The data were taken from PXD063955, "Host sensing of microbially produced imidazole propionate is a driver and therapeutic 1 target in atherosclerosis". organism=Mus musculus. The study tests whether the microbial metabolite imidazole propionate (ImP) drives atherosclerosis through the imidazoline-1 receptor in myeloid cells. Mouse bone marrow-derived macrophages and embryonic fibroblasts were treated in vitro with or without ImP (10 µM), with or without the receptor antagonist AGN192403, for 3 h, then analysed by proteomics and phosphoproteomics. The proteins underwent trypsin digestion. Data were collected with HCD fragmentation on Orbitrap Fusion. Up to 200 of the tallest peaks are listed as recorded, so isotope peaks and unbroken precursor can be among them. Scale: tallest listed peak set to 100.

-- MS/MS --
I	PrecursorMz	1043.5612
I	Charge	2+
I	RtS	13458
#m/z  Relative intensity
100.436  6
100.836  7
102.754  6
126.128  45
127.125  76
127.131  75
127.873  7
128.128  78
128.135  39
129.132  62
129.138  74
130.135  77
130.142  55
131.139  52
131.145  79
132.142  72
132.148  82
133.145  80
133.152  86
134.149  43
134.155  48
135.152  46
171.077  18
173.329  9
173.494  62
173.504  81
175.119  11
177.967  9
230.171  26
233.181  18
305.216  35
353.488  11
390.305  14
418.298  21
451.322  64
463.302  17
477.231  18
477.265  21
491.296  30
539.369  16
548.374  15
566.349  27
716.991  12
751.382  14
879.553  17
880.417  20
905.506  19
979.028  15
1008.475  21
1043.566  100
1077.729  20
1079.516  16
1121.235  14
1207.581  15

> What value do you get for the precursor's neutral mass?
Subtract 1.00728 from the m/z and multiply the result by 2: 2085.108 Da.

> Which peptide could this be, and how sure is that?
(tmtpro)-WMEEQAQSLIDK(tmtpro) (confidence 0.99)

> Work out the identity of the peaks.
- reporter ion, 126.128
- reporter ion, 127.125
- reporter ion, 127.131
- reporter ion, 128.128
- reporter ion, 128.135
- reporter ion, 129.132
- reporter ion, 129.138
- reporter ion, 130.135
- reporter ion, 130.142
- reporter ion, 131.139
- reporter ion, 131.145
- reporter ion, 132.142
- reporter ion, 132.148
- reporter ion, 133.145
- reporter ion, 133.152
- reporter ion, 134.149
- reporter ion, 134.155
- reporter ion, 135.152
- cleaved tag, 305.216
- y1, 451.322
- a1, 463.302
- b1, 491.296
- y2, 566.349
- b3, 751.382
- y5, 879.553
- b4, 880.417
- b5, 1008.475
- p^2, 1043.566
- b6, 1079.516
- b7, 1207.581

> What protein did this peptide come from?
U1 small nuclear ribonucleoprotein C (Snrpc, Q62241), residues 41 to 52.